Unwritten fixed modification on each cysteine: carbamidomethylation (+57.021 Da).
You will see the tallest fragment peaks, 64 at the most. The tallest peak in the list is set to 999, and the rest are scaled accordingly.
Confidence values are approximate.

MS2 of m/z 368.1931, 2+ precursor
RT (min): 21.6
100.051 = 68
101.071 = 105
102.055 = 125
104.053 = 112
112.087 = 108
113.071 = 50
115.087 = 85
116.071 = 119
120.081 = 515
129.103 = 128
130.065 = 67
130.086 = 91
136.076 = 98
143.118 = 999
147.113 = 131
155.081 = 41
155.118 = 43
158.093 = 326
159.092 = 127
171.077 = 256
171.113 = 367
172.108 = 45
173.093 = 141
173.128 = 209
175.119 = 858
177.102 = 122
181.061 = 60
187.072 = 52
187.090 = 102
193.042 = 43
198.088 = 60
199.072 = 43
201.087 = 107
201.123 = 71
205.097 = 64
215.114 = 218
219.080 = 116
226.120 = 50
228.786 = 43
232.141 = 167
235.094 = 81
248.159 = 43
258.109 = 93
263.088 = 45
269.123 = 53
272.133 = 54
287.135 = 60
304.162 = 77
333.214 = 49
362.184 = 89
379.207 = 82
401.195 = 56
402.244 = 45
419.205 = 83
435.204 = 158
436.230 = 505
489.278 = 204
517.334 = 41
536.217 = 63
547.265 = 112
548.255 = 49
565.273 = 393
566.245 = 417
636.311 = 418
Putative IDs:
* VAEGFGR [99%]
Molecular formula: C32H50N10O10 | Calculated mass: 734.3711 Da | Mass error: +0.7 ppm | Cleavages seen: 6 of 6 | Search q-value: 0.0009 | From protein: dihydropyrimidinase (CRMP, Q8IPQ2)
Fragment matches:
mz,ion
102.055,imm. E
112.087,imm. R-NH3
120.081,imm. F
143.118,a2
158.093,y1-NH3
171.113,b2
173.093,internal AE-CO
175.119,y1
177.102,internal GF-CO
187.072,internal EG
201.087,internal AE
205.097,internal GF
215.114,y2-NH3
232.141,y2
258.109,internal AEG
362.184,y3-NH3
379.207,y3
419.205,y4-NH3
436.230,y4
547.265,y5-H2O
565.273,y5
636.311,y6

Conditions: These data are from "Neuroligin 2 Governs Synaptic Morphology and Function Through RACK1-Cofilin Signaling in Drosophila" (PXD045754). The sample under study is from Drosophila melanogaster. The study asks how Drosophila Neuroligin 2 (DNlg2) controls F-actin assembly at the neuromuscular junction. Mass spectrometry was used to find DNlg2-interacting proteins. One experiment used GFP-Trap pull-down of EGFP-tagged DNlg2 against a GFP-only control. The other used GST pull-downs of the extracellular and intracellular DNlg2 fragments incubated with adult fly head lysate. Experimental condition: extract: affinity pull-down. Proteins were cut into peptides with trypsin. Spectra from Q Exactive, fragmentation method HCD.